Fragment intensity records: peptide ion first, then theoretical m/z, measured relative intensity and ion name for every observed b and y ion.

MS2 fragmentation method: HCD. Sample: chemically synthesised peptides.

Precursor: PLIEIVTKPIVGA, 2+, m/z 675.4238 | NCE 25
[147.076,140] = y2;
[211.144,1000] = b2;
[246.145,230] = y3;
[324.228,530] = b3;
[359.229,20] = y4;
[453.271,840] = b4;
[456.282,360] = y5;
[496.313,40] = b9^2;
[552.855,80] = b10^2;
[566.355,770] = b5;
[570.355,60] = y11^2;
[584.377,330] = y6;
[602.389,360] = b11^2;
[630.900,140] = b12^2;
[665.423,520] = b6;
[685.424,720] = y7;
[766.471,250] = b7;
[784.493,890] = y8;
[894.566,170] = b8;
[897.577,510] = y9;
[1026.619,600] = y10;
[1104.703,230] = b10;
[1139.703,510] = y11;
[1203.771,100] = b11;
[1252.787,60] = y12

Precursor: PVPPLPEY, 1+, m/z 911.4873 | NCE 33
[197.128,60] = b2;
[294.181,20] = b3;
[391.234,20] = b4;
[408.177,240] = y3;
[504.318,40] = b5;
[521.261,30] = y4;
[618.313,40] = y5;
[715.366,1000] = y6

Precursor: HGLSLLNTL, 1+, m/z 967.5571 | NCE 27
[195.088,90] = b2;
[308.172,180] = b3;
[347.193,50] = y3;
[395.204,220] = b4;
[508.288,500] = b5;
[621.372,1000] = b6;
[735.415,710] = b7;
[830.498,90] = y8;
[836.462,820] = b8

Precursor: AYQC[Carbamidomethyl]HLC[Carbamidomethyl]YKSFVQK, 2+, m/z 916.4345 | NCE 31
[147.113,259] = y1;
[235.108,667] = b2;
[275.171,1000] = y2;
[363.166,444] = b3;
[374.240,556] = y3;
[521.308,296] = y4;
[523.197,259] = b4;
[608.340,778] = y5;
[612.768,74] = b9^2;
[655.340,296] = y10^2;
[656.284,222] = b10^2;
[660.256,741] = b5;
[729.818,259] = b11^2;
[735.355,519] = y11^2;
[773.340,963] = b6;
[779.352,222] = b12^2;
[799.384,519] = y12^2;
[843.382,296] = b13^2;
[880.916,185] = y13^2;
[899.499,370] = y7;
[933.371,741] = b7;
[1059.529,926] = y8;
[1096.434,667] = b8;
[1172.613,593] = y9;
[1224.529,407] = b9;
[1309.672,444] = y10;
[1458.629,185] = b11;
[1469.703,296] = y11;
[1557.698,444] = b12;
[1685.756,37] = b13

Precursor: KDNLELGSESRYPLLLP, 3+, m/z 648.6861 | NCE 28
[116.071,710] = y1;
[229.155,120] = y2;
[244.129,10] = b2;
[471.256,10] = b4;
[600.299,30] = b5;
[615.310,20] = b11^2;
[696.841,90] = b12^2;
[713.383,40] = b6;
[745.368,20] = b13^2;
[770.404,20] = b7;
[801.910,460] = b14^2;
[858.452,1000] = b15^2;
[914.994,520] = b16^2

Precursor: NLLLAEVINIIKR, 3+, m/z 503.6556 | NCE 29
[175.119,70] = y1;
[228.134,320] = b2;
[303.214,40] = y2;
[341.218,240] = b3;
[378.758,50] = y6^2;
[416.298,80] = y3;
[428.292,90] = y7^2;
[492.814,200] = y8^2;
[528.332,650] = y9^2;
[529.382,40] = y4;
[584.874,790] = y10^2;
[641.416,1000] = y11^2;
[643.425,220] = y5;
[697.958,50] = y12^2;
[753.451,10] = b7;
[756.509,280] = y6;
[855.577,180] = y7;
[984.620,140] = y8;
[1055.657,210] = y9

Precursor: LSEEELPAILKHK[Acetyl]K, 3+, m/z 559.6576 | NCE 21
[201.123,220] = b2;
[330.166,20] = b3;
[454.277,20] = y3;
[459.209,30] = b4;
[488.819,140] = y8^2;
[545.361,120] = y9^2;
[582.372,10] = y4;
[588.251,20] = b5;
[609.882,230] = y10^2;
[674.403,410] = y11^2;
[738.925,1000] = y12^2;
[782.441,910] = y13^2;
[976.630,30] = y8